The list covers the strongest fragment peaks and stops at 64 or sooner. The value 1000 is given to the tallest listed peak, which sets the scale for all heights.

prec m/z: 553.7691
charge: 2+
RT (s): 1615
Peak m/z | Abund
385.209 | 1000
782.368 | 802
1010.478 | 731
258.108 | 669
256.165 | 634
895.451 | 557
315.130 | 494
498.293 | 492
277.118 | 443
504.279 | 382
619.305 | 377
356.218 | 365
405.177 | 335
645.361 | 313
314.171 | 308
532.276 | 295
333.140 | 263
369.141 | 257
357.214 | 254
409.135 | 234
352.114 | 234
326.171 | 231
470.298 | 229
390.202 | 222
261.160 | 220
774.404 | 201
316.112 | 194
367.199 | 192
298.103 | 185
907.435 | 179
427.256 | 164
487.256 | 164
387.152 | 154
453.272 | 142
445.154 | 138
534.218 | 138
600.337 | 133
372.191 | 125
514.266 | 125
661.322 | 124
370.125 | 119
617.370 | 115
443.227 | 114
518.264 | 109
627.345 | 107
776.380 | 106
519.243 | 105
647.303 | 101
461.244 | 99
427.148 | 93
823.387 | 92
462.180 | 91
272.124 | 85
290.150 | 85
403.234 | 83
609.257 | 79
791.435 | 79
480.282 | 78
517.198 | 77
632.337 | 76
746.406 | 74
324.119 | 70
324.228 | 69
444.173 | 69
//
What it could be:
  AALELFEQEG 99%
PTMs: none | Chemical formula: C49H75N11O18 | Calculated mass: 1105.5292 Da | Precursor mass error: -5.0 ppm | Bonds covered: 5 of 9 | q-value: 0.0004 | Protein: Bifunctional ligase/repressor BirA (birA, P06709) | Position in protein: 248-257 | Organism: Escherichia coli | Neutral mass: 1105.524 Da | Specificity: one end was not made by the enzyme
Annotated peaks: {"256.165": "b3", "314.171": "ALE internal", "315.130": "y3-H2O", "316.112": "y3-NH3", "333.140": "y3", "356.218": "LEL internal", "357.214": "a4", "367.199": "b4-H2O", "369.141": "EQE-H2O internal", "372.191": "ELF-H2O internal", "385.209": "b4", "387.152": "EQE internal", "390.202": "ELF internal", "405.177": "FEQ internal", "427.256": "ALEL internal", "444.173": "y4-H2O", "445.154": "y4-NH3", "462.180": "y4", "470.298": "a5", "480.282": "b5-H2O", "498.293": "b5", "518.264": "LFEQ internal", "519.243": "ELFE internal", "534.218": "FEQE internal", "609.257": "y5", "617.370": "a6", "627.345": "b6-H2O", "645.361": "b6", "746.406": "a7", "774.404": "b7"}

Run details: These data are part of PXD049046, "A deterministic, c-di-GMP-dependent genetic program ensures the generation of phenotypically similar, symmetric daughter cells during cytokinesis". The analysed material came from Myxococcus xanthus. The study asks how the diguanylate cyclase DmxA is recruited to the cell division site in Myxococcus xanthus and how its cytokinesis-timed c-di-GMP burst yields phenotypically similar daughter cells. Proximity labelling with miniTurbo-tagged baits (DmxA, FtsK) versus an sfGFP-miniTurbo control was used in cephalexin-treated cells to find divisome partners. Sample conditions: material: cells; treatment: biotin 100 µM and cephalexin 35 µg/ml; time: 4 h; medium: 1% CTT liquid medium; extract: streptavidin enrichment of biotinylated proteins, on-bead tryptic digest. Peptides were produced with trypsin as the protease. How were the spectra acquired? On Orbitrap Exploris 480, using HCD.